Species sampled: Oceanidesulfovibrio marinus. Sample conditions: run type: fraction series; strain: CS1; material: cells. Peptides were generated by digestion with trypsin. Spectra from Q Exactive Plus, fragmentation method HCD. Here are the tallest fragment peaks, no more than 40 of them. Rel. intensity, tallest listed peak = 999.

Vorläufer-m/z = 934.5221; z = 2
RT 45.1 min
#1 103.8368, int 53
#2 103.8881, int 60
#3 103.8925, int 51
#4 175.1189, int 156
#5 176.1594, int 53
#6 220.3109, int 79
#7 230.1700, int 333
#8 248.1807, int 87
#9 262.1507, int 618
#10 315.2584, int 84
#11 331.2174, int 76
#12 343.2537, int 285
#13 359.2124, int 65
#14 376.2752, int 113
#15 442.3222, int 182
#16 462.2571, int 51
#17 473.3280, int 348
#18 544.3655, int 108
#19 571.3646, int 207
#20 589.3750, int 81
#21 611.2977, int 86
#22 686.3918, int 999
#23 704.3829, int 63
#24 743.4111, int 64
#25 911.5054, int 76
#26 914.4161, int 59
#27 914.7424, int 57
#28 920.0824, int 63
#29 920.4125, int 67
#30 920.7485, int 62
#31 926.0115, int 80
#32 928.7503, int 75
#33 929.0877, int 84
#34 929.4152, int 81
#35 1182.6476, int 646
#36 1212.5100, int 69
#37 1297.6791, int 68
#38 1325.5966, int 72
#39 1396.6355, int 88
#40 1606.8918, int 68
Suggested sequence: [+229.1629]-LVEN[+0.9840]GPAPLVAVTDSR (99%)
Mods: a TMT 6/10/11-plex tag on the N-terminus and deamidation on N4
Chemical formula: C79[13C]4H139N20[15N]O27
Calculated monoisotopic mass: 1867.0254 Da
Mass error: +2.3 ppm
Matched intensity: 64%
Cleavages seen: 8 of 15
Order not shown by the fragments: P6-A7, P8-D14
Ions assigned:
* 175.1189 = y1
* 230.1700 = cleaved tag
* 262.1507 = y2
* 315.2584 = a1
* 343.2537 = b1
* 442.3222 = b2
* 571.3646 = b3
* 686.3918 = b4
* 743.4111 = b5
* 911.5054 = b7
* 926.0115 = precursor-NH3(2+)
* 1182.6476 = y12
* 1297.6791 = y13
* 1606.8918 = b14